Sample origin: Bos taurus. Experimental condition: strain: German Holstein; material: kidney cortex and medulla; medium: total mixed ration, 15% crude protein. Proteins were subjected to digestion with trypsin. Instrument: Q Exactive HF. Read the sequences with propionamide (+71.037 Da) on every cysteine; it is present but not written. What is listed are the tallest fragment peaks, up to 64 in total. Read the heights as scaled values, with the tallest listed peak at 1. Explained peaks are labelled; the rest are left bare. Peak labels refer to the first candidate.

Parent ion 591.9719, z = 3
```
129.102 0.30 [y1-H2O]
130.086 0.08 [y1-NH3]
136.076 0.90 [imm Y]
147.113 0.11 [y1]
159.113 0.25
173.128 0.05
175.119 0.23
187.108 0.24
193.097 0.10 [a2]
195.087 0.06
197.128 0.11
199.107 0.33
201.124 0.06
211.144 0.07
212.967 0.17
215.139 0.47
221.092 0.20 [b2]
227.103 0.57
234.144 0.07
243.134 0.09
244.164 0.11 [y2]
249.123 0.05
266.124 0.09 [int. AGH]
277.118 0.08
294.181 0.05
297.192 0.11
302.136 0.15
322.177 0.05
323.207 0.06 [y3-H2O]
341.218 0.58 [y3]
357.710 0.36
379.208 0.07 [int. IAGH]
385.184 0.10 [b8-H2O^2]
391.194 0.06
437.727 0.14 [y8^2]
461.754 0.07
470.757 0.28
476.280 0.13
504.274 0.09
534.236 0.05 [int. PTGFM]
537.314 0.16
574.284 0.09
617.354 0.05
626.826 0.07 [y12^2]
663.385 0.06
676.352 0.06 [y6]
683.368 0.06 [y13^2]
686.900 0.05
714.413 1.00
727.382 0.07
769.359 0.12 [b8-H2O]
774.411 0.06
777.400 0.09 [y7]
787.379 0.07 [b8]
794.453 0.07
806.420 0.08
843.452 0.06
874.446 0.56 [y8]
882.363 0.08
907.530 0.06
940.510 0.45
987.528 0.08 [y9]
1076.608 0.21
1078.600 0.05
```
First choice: YGTSIAGHIPTGFMPPK (confidence 0.99)
Modified residues: none
Elemental formula: C82H124N20O22S
Theoretical neutral mass: 1772.8920 Da
Precursor error: +1.1 ppm
Intensity explained: 37%
Backbone bonds with an ion: 10 of 16
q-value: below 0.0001
Organism: Bos taurus
Measured neutral mass: 1772.894 Da
Residues the ladder does not order: Y1-G2, T3-S4, A6-H8, G12-M14